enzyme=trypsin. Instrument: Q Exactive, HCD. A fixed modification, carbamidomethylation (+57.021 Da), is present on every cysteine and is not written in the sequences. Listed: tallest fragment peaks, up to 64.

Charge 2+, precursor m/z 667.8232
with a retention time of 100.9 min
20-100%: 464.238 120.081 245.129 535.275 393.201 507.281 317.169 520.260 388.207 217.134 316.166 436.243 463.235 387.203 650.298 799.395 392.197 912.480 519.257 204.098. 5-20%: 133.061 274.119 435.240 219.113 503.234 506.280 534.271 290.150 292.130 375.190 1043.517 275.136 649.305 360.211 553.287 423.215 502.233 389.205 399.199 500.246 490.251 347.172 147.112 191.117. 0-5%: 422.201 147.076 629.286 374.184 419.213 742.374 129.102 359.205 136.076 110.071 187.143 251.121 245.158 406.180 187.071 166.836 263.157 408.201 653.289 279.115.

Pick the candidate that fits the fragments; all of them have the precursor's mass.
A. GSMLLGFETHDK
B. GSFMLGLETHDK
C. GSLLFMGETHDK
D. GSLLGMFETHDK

Option: B; peptide: GSFMLGLETHDK. Matched b and y ions: 4 for A, 9 for B, 4 for C and 4 for D.

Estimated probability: 99%
Annotated peaks:
120.081 → immonium F
799.395 → y7
912.480 → y8
274.119 → b3-H2O
292.130 → b3
1043.517 → y9
399.199 → y3
500.246 → y4
147.112 → y1
629.286 → y5
742.374 → y6
129.102 → y1-H2O
110.071 → immonium H